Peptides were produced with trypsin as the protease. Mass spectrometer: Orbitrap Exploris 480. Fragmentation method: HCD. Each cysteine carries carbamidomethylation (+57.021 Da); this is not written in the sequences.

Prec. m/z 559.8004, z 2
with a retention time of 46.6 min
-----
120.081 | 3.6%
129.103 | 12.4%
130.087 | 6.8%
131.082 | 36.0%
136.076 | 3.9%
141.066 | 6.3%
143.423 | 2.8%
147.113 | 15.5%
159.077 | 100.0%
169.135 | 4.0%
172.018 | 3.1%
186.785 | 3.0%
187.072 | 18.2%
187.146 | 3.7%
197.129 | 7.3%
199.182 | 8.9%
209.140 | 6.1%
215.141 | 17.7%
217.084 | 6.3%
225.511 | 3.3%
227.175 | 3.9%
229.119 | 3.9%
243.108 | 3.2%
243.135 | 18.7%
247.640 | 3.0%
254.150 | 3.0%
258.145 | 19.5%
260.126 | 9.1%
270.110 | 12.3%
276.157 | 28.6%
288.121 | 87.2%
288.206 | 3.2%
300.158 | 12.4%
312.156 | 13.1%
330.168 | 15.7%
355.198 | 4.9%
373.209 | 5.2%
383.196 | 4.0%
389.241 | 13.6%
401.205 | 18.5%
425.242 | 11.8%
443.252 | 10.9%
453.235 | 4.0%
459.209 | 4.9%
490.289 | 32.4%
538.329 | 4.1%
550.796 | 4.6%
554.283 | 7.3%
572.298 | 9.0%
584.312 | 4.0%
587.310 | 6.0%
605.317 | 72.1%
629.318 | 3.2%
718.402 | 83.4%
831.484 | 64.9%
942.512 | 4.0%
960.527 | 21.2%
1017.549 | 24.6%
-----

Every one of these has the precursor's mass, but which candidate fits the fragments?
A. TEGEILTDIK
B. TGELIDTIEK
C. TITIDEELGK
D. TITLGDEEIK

B.

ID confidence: 0.99
Ions assigned: 159.077 -> b2 | 288.121 -> b3 | 718.402 -> y6 | 605.317 -> y5 | 831.484 -> y7 | 131.082 -> a2 | 490.289 -> y4 | 276.157 -> y2 | 1017.549 -> y9 | 960.527 -> y8 | 258.145 -> y2-H2O | 243.135 -> int EL | 401.205 -> b4 | 187.072 -> int GE | 215.141 -> int TI | 330.168 -> int IDT | 147.113 -> y1 | 389.241 -> y3 | 312.156 -> int IDT-H2O | 300.158 -> int GEL | 129.103 -> y1-H2O | 270.110 -> b3-H2O | 443.252 -> int LIDT | 260.126 -> a3 | 199.182 -> int LI-CO | 197.129 -> int TI-H2O | 130.087 -> y1-NH3 | 217.084 -> int DT | 141.066 -> b2-H2O | 587.310 -> y5-H2O | 373.209 -> a4 | 459.209 -> int DTIE | 550.796 -> prec-H2O++ | 942.512 -> y8-H2O | 383.196 -> b4-H2O | 227.175 -> int LI | 229.119 -> int ID | 187.146 -> int TI-CO | 629.318 -> b6